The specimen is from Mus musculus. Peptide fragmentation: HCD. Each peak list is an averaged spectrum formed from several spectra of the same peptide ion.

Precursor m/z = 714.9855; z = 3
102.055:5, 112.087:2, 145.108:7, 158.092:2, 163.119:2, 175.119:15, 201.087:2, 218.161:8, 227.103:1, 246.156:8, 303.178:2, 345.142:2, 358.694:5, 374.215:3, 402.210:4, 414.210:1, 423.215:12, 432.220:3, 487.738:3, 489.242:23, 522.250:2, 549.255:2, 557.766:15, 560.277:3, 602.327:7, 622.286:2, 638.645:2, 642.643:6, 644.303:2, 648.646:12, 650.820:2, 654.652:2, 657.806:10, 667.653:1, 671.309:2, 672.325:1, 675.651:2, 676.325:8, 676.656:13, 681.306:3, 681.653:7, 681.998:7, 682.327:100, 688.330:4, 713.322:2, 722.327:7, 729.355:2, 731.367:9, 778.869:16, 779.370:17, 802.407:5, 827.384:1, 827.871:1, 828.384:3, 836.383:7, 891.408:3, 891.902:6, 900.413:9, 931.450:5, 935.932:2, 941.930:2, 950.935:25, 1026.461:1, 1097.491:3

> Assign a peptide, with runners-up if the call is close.
* [iTRAQ4plex]-TQDIEAEAS[Phospho]EERQQER	confident

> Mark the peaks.
- 175.12: y1
- 432.22: y3
- 560.28: y4
- 358.69: y5^2
- 423.22: y6^2
- 487.74: y7^2
- 246.16: b1
- 374.22: b2
- 489.24: b3
- 602.33: b4
- 731.37: b5
- 802.41: b6
- 931.45: b7
- 158.09: y1-NH3
- 414.21: y3-H2O
- 522.25: y8-H3PO4^2
- 557.77: y9-H3PO4^2
- 622.29: y10-H3PO4^2
- 657.81: y11-H3PO4^2
- 722.33: y12-H3PO4^2
- 778.87: y13-H3PO4^2
- 836.38: y14-H3PO4^2
- 900.41: y15-H3PO4^2
- 935.93: b15-H3PO4^2
- 218.16: a1
- 682.33: parent-H3PO4^3
- 201.09: int. EA
- 102.06: E immonium
- 112.09: R-NH3 immonium
- 145.11: cleaved tag
- 779.37: y13-H3PO4^2 M+1

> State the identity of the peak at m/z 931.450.
m/z 931.450 is identified as b7, representing the first 7 residues (TQDIEAE), charge 1+.

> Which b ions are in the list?
b1, b2, b3, b4, b5, b6 and b7.

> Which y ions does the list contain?
y1, y3, y4, y5, y6 and y7.